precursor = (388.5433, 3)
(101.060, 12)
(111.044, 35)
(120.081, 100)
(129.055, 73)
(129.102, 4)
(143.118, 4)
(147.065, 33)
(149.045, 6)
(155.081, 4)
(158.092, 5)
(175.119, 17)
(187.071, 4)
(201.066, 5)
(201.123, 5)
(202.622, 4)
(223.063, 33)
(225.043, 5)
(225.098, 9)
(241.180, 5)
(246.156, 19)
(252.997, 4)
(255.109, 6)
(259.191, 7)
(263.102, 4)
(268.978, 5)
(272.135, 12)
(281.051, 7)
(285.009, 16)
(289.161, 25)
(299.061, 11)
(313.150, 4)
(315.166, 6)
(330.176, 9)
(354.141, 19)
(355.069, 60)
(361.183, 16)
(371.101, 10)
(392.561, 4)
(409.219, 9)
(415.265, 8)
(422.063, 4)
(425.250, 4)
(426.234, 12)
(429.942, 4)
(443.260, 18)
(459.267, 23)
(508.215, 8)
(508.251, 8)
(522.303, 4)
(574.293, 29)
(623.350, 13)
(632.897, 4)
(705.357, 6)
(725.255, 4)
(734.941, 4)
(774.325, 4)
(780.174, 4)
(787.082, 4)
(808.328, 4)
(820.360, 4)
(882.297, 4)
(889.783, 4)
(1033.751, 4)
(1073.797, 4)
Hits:
1. KSNLFDAVNR (prob. 99%)
PTMs: none | Chemical formula: C50H82N16O16 | Explained intensity: 36% | Backbone bonds with an ion: 6 of 9 | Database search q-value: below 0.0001 | Measured neutral mass: 1162.608 Da
Identified fragments: 175.119 -> y1 | 289.161 -> y2 | 459.267 -> y4 | 574.293 -> y5 | 361.183 -> y6²⁺ | 330.176 -> b3 | 443.260 -> b4 | 705.357 -> b6 | 158.092 -> y1-NH3 | 272.135 -> y2-NH3 | 313.150 -> b3-NH3 | 425.250 -> b4-H2O | 426.234 -> b4-NH3 | 415.265 -> a4 | 315.166 -> internal-SNL | 120.081 -> F immonium

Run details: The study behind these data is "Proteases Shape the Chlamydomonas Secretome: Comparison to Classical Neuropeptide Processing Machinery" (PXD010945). The sample material stems from Chlamydomonas reinhardtii. Recorded for this sample: material: soluble secretome of mating gametes; extract: SDS-PAGE gel slice, tryptic digest. Protease: trypsin. Instrument | Orbitrap Fusion.